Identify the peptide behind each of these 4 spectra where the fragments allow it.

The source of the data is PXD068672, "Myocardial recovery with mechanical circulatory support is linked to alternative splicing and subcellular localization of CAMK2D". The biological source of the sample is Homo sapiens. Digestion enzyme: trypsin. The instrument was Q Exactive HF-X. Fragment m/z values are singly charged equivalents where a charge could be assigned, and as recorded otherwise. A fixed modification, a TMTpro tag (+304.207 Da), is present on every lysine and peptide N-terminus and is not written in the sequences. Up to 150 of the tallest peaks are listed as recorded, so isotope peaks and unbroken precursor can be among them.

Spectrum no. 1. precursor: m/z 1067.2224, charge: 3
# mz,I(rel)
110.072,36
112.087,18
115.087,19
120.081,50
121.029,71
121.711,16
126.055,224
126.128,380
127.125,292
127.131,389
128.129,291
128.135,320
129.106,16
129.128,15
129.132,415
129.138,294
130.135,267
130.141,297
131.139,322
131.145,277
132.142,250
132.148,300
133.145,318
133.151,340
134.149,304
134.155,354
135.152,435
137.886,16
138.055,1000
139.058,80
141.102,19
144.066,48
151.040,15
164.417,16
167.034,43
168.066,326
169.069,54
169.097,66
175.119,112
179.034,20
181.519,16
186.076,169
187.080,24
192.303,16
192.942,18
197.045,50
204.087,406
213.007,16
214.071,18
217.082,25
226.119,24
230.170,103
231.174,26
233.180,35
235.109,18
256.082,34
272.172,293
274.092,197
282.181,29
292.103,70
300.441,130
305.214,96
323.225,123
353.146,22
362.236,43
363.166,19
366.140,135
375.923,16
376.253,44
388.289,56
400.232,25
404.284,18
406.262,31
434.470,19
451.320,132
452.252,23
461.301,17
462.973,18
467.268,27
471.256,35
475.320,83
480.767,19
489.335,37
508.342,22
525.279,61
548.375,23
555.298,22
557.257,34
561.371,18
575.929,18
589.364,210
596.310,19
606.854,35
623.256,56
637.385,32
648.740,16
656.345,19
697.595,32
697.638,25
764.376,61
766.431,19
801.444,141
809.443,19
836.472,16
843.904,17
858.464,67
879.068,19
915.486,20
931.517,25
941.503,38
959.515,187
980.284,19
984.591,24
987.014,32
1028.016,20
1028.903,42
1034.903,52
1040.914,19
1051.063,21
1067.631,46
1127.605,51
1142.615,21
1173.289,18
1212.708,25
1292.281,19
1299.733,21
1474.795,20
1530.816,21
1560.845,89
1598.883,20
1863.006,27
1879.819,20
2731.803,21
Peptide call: GLNPDGTPALSTLGGFSPASKPSS(+79.97)PR (0.90); alternatively GLNPDGTPALSTLGGFSPASKPS(+79.97)SPR (0.10)
These differ only in where the modification sits.
Modified residues: phosphorylation on S24 | Calculated mass: 3198.6571 Da | Precursor mass error: -3.7 ppm | Matched intensity: 60% | Bond coverage: 11 of 25 | Taxon: Homo sapiens
Peaks accounted for under the best match: 112.087 R-NH3 immonium; 120.081 F immonium; 126.128 reporter ion; 127.125 reporter ion; 127.131 reporter ion; 128.129 reporter ion; 128.135 reporter ion; 129.128 reporter ion; 129.132 reporter ion; 129.138 reporter ion; 130.135 reporter ion; 130.141 reporter ion; 131.139 reporter ion; 131.145 reporter ion; 132.142 reporter ion; 132.148 reporter ion; 133.145 reporter ion; 133.151 reporter ion; 134.149 reporter ion; 134.155 reporter ion; 135.152 reporter ion; 175.119 y1; 272.172 y2; 282.181 internal-PAL; 305.214 intact tag; 362.236 b1; 475.320 b2; 525.279 y5-H3PO4; 561.371 a3; 589.364 b3; 606.854 y9-H3PO4^2; 623.256 y5; 764.376 y11-NH3^2; 801.444 b5; 858.464 b6; 931.517 y16-H3PO4^2; 941.503 b7-H2O; 959.515 b7; 1127.605 b9; 1212.708 y9-H3PO4; 1299.733 y10-H3PO4; 1560.845 y13-H3PO4; 1598.883 b14

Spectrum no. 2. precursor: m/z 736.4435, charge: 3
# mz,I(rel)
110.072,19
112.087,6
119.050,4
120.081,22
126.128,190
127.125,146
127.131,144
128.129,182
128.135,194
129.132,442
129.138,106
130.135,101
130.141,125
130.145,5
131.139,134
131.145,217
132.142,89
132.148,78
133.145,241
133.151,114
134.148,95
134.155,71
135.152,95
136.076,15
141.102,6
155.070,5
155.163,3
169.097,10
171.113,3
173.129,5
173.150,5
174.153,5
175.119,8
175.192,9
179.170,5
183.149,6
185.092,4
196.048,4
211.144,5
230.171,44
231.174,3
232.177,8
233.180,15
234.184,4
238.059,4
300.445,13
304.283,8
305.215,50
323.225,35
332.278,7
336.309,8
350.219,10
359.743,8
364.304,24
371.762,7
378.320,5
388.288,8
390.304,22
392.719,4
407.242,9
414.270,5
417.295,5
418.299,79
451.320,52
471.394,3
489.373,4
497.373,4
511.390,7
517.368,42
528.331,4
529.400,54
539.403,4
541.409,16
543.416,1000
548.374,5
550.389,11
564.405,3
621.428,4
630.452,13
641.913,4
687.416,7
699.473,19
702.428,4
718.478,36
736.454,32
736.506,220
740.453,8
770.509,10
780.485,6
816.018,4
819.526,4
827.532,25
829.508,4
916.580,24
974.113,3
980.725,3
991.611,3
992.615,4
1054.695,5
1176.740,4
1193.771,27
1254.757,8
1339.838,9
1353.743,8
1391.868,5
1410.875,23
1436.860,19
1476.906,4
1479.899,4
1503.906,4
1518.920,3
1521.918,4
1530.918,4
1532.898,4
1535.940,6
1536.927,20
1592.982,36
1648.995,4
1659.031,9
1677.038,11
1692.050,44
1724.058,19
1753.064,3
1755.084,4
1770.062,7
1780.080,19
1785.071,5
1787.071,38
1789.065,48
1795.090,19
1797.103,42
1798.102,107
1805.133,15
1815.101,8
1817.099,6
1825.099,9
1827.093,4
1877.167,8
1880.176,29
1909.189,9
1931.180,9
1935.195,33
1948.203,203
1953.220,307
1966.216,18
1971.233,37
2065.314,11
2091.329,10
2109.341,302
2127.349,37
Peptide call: LVLS(+79.97)AGPLRPTPAVK (0.90)
Modified residues: phosphorylation on S4 | Calculated mass: 2206.3100 Da | Precursor mass error: -0.6 ppm | Matched intensity: 51% | Bond coverage: 12 of 14 | Taxon: Homo sapiens
Peaks accounted for: 112.087 R-NH3 immonium; 126.128 reporter ion; 127.125 reporter ion; 127.131 reporter ion; 128.129 reporter ion; 128.135 reporter ion; 129.132 reporter ion; 129.138 reporter ion; 130.135 reporter ion; 130.141 reporter ion; 130.145 reporter ion; 131.139 reporter ion; 131.145 reporter ion; 132.142 reporter ion; 132.148 reporter ion; 133.145 reporter ion; 133.151 reporter ion; 134.148 reporter ion; 134.155 reporter ion; 135.152 reporter ion; 305.215 intact tag; 359.743 y4^2; 390.304 a1; 418.299 b1; 451.320 y1; 489.373 a2; 517.368 b2; 528.331 y7-NH3^2; 550.389 y2; 621.428 y3; 630.452 b3; 641.913 y9^2; 699.473 b4-H3PO4; 718.478 y4; 740.453 y12-H3PO4^2; 770.509 b5-H3PO4; 780.485 b13-H3PO4^2; 819.526 y5; 827.532 b6-H3PO4; 916.580 y6; 1193.771 b9-H3PO4; 1339.838 y10; 1391.868 b11-H3PO4; 1410.875 y11; 1479.899 y12-H3PO4; 1592.982 y13-H3PO4; 1659.031 b14-H3PO4; 1692.050 y14-H3PO4

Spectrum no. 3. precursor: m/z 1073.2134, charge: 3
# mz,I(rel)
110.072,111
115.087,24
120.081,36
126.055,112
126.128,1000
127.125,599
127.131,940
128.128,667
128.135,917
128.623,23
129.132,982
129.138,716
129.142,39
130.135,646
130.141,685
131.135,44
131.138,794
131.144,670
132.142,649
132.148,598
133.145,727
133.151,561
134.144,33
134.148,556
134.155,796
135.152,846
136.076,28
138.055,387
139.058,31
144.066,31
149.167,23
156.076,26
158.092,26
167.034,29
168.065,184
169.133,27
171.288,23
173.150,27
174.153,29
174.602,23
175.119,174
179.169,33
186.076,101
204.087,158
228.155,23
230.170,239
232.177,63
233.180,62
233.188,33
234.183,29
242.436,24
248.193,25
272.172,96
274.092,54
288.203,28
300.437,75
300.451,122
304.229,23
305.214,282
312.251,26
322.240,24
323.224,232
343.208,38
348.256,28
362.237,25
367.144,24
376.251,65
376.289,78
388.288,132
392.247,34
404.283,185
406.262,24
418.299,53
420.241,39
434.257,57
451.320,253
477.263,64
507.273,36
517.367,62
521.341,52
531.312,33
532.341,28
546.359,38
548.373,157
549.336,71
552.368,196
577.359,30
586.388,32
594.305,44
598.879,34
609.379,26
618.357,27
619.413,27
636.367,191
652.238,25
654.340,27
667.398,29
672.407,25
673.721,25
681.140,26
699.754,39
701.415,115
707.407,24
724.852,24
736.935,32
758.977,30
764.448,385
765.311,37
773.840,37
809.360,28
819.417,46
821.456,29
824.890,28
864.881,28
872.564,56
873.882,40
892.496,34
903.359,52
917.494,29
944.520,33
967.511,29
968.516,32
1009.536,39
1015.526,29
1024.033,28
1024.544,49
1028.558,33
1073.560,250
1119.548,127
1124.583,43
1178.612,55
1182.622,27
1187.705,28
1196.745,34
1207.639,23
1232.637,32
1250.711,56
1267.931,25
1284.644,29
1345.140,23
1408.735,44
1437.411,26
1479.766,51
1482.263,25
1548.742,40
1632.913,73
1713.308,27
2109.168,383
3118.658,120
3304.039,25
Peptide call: VIS(+79.97)DSESDIGGSDVEFKPDTK (0.75); alternatively VISDS(+79.97)ESDIGGSDVEFKPDTK (0.20)
These differ only in where the modification sits.
Taxon: Homo sapiens
Peaks accounted for under the best match: 120.081 F immonium; 126.128 reporter ion; 127.125 reporter ion; 127.131 reporter ion; 128.128 reporter ion; 128.135 reporter ion; 129.132 reporter ion; 129.138 reporter ion; 129.142 reporter ion; 130.135 reporter ion; 130.141 reporter ion; 131.135 reporter ion; 131.138 reporter ion; 131.144 reporter ion; 132.142 reporter ion; 132.148 reporter ion; 133.145 reporter ion; 133.151 reporter ion; 134.144 reporter ion; 134.148 reporter ion; 134.155 reporter ion; 135.152 reporter ion; 305.214 intact tag; 376.289 a1; 404.283 b1; 451.320 y1; 517.367 b2; 552.368 y2; 586.388 b3-H3PO4; 598.879 y5^2; 667.398 y3; 672.407 y6^2; 701.415 b4-H3PO4; 736.935 y7^2; 764.448 y4; 917.494 b6-H3PO4; 944.520 y12^2; 1119.548 b8-H3PO4; 1178.612 b17-H3PO4^2; 1196.745 y5; 1232.637 b9-H3PO4; 1284.644 b19-H3PO4^2; 1548.742 b13-H3PO4

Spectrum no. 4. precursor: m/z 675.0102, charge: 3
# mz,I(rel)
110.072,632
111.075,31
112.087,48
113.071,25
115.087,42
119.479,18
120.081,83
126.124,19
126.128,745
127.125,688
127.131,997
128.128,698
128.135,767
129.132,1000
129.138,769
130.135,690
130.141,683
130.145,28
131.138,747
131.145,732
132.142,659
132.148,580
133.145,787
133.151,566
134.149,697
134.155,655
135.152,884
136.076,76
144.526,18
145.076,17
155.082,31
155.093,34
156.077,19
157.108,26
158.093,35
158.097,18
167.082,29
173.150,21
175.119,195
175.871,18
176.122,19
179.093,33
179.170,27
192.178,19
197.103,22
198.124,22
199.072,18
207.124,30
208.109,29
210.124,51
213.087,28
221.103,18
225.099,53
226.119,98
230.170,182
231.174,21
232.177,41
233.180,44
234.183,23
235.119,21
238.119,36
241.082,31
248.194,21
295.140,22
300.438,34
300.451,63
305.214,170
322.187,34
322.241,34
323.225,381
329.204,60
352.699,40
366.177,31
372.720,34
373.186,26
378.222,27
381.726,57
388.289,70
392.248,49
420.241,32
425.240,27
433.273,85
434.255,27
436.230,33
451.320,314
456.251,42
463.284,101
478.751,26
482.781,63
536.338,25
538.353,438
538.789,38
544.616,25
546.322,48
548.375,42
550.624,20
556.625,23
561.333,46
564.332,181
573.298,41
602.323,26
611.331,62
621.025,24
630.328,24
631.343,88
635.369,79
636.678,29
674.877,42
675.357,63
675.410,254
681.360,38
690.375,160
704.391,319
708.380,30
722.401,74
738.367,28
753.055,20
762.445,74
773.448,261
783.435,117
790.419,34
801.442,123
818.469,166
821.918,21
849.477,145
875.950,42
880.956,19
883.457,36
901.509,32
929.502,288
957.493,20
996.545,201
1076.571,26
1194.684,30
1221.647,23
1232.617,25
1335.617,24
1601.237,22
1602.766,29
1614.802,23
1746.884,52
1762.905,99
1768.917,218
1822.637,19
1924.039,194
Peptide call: SATAS(+79.97)PQFSSHSK (0.99)
Modified residues: phosphorylation on S5 | Calculated mass: 2022.0069 Da | Precursor mass error: +0.9 ppm | Matched intensity: 78% | Bond coverage: 10 of 12 | Taxon: Homo sapiens
Peaks accounted for: 110.072 H immonium; 111.075 H immonium iso1; 120.081 F immonium; 126.124 reporter ion; 126.128 reporter ion; 127.125 reporter ion; 127.131 reporter ion; 128.128 reporter ion; 128.135 reporter ion; 129.132 reporter ion; 129.138 reporter ion; 130.135 reporter ion; 130.141 reporter ion; 130.145 reporter ion; 131.138 reporter ion; 131.145 reporter ion; 132.142 reporter ion; 132.148 reporter ion; 133.145 reporter ion; 133.151 reporter ion; 134.149 reporter ion; 134.155 reporter ion; 135.152 reporter ion; 197.103 internal-SH-CO; 198.124 internal-PQ-CO; 225.099 internal-SH; 226.119 internal-PQ; 305.214 intact tag; 329.204 y3-H2O^2; 372.720 y4-H2O^2; 373.186 internal-PQF; 381.726 y4^2; 392.248 b1; 425.240 y5^2; 451.320 y1; 463.284 b2; 536.338 a3; 538.353 y2; 546.322 b3-H2O; 564.332 b3; 602.323 y8-H2O^2; 611.331 y8^2; 635.369 b4; 681.360 y10-H3PO4^2; 704.391 b5-H3PO4; 762.445 y4; 801.442 b6-H3PO4; 849.477 y5; 929.502 b7-H3PO4; 996.545 y6; 1076.571 b8-H3PO4; 1221.647 y8